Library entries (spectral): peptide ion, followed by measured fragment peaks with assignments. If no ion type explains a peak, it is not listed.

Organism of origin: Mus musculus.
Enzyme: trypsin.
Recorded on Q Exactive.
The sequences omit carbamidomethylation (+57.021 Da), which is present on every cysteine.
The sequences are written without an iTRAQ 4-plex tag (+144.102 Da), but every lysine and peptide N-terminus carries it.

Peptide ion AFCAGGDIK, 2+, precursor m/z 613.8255
120.081	8	immonium F
133.043	5	immonium C(cam)
145.108	44	intact tag
188.149	15	a1
216.146	31	b1
230.078	2	int GGD
232.074	2	int CA
274.188	2	y1-NH3
291.214	99	y1
301.114	2	int AGGD
308.106	3	int FC
335.219	6	a2
363.214	14	b2
404.299	100	y2
495.251	13	a3
519.326	8	y3
523.245	15	b3
576.350	7	y4
594.281	9	b4
633.369	21	y5
651.301	3	b5
704.406	24	y6
708.329	7	b6
823.354	31	b7
846.427	4	y7-H2O
847.414	4	y7-NH3
864.439	21	y7
936.433	2	b8
1011.504	19	y8
Est. probability: 99%

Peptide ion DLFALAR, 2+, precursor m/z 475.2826
112.087	6	immonium R-NH3
120.081	23	immonium F
145.109	10	intact tag
157.109	4	y1-H2O
157.134	6	int AL-CO
158.092	27	y1-NH3
175.119	100	y1
185.129	12	int AL
191.118	3	int FA-CO
219.113	11	int FA
229.129	30	y2-NH3
233.165	5	int LF-CO
246.156	14	y2
256.166	4	int ALA
260.136	84	b1
261.160	11	int LF
332.197	26	int LFA
342.214	16	y3-NH3
345.225	13	a2
359.240	13	y3
373.220	31	b2
403.234	4	int FALA
413.251	8	y4-NH3
430.277	37	y4
445.282	2	int LFAL
466.277	2	precursor-H2O^2
492.294	25	a3
520.290	48	b3
563.332	5	a4
573.315	2	b4-H2O
577.346	54	y5
591.327	68	b4
673.404	3	y6-NH3
676.417	3	a5
690.430	94	y6
704.411	9	b5
Est. probability: 99%

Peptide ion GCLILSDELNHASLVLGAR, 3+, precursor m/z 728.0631
102.055	17	immonium E
110.071	100	immonium H
133.043	25	immonium C(cam)
145.109	71	intact tag
158.093	19	y1-NH3
175.119	75	y1
362.161	18	b2
416.262	17	y4
447.250	15	a3
475.245	50	b3
588.330	46	b4
701.414	20	b5
715.447	49	y7
786.484	56	y8
903.477	18	b7
923.544	19	y9
1032.515	18	b8
Est. probability: 99%

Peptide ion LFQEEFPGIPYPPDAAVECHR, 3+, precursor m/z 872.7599
102.055	8	immonium E
110.071	59	immonium H
120.081	58	immonium F
133.043	9	immonium C(cam)
136.076	34	immonium Y
145.108	45	intact tag
155.081	25	int PG
158.092	10	y1-NH3
171.113	8	int GI
175.119	68	y1
185.092	10	int PD-CO
213.087	18	int PD
217.134	13	int FP-CO
233.128	30	int PY-CO
240.097	8	int QE-H2O
241.082	9	int EE-H2O
245.128	13	int FP
258.108	8	int QE
258.193	29	b1
259.092	8	int EE
261.123	11	int PY
284.124	9	int PDA
310.140	9	int PPD
355.162	14	int PDAA
405.261	16	b2
472.209	20	y3
505.326	10	a3
527.740	24	y9^2
533.321	30	b3
576.267	52	y10^2
601.251	12	y4
634.367	9	a4
662.363	42	b4
700.314	15	y5
763.408	11	a5
771.353	13	y6
791.406	100	b5
842.392	51	y7
910.479	18	a6
938.475	60	b6
957.414	30	y8
1054.473	48	y9
1092.547	18	b8
1151.525	45	y10
1411.646	20	y12
Est. probability: 99%

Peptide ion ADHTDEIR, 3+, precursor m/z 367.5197
102.055	5	immonium E
110.071	100	immonium H
112.087	6	immonium R-NH3
145.108	24	intact tag
157.109	2	y1-H2O
158.092	22	y1-NH3
175.119	45	y1
188.150	6	a1
216.145	8	b1
225.615	4	b3-H2O^2
234.620	6	b3^2
271.176	6	y2-NH3
276.139	3	b4-H2O^2
288.203	25	y2
331.173	33	b2
333.652	5	b5-H2O^2
342.657	3	b5^2
346.124	3	int TDE
399.235	4	y3-H2O
417.246	12	y3
440.239	3	a3
468.233	4	b3
532.273	9	y4
633.322	4	y5
Est. probability: 99%